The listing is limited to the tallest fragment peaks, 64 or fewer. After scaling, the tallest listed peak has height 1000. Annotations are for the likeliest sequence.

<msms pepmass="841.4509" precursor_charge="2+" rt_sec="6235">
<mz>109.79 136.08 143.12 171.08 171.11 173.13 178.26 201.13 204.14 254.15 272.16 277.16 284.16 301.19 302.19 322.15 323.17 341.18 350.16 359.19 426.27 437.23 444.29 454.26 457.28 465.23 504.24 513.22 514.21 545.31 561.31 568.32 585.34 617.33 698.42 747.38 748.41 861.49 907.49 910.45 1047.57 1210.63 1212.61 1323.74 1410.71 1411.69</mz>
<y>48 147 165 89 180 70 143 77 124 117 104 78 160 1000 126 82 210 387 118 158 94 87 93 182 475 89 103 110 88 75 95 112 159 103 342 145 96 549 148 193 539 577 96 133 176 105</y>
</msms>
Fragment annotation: y2 at 204.14, y3 at 301.19, y4 at 457.28, y5 at 585.34, y6 at 698.42, y7 at 861.49, y8 at 1047.57, y9 at 1210.63, y10 at 1323.74, b2 at 171.11, b3 at 272.16, b4 at 359.19, y3-NH3 at 284.16, y5-NH3 at 568.32, b3-H2O at 254.15, b4-H2O at 341.18, b5-H2O at 454.26, b6-H2O at 617.33, a2 at 143.12, internal-TSLY at 465.23, internal-YLQR at 561.31, immonium Y at 136.08
Best hit: GITSLYWYLQRPGK
How sure: 90%
Mods: none | Elemental formula: C80H120N20O20 | Calculated monoisotopic mass: 1680.8988 Da | Precursor error: -6.9 ppm | Matched intensity: 69% | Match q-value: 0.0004 | Order taken from the database: G1-I2, G13-K14

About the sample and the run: Conditions of this sample: organism: Saccharomyces cerevisiae. Proteins were digested with trypsin. Fragmentation used: HCD.